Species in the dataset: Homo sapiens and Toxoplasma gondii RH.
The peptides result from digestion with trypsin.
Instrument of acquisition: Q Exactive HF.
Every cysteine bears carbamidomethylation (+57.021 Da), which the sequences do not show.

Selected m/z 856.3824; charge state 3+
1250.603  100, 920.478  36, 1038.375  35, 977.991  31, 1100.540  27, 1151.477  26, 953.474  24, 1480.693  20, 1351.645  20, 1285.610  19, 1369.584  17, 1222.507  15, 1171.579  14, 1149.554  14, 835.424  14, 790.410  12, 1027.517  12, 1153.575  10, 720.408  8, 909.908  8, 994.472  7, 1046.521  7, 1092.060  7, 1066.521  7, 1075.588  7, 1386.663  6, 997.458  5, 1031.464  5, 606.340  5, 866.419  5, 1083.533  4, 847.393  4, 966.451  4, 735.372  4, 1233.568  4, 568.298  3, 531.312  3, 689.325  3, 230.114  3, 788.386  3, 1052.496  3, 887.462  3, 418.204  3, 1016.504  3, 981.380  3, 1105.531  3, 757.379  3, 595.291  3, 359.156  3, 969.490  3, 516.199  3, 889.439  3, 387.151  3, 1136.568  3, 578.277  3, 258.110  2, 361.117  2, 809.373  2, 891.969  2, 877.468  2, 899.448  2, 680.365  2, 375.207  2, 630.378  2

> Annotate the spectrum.
y3 +PMK 375.207, y4 +R 531.312, y5 +V 630.378, y6 +C 790.410, y7 +Y 953.474, y8 +F 1100.540, y9 +A 1171.579, y10 +N 1285.610, y11 +T 1386.663, y15 2+ 909.908, y16 2+ +L 966.451, b3-H2O 258.110, internal CAE 361.117

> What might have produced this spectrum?
SSTCAELTTDDTNAFYCVRPMK - almost certain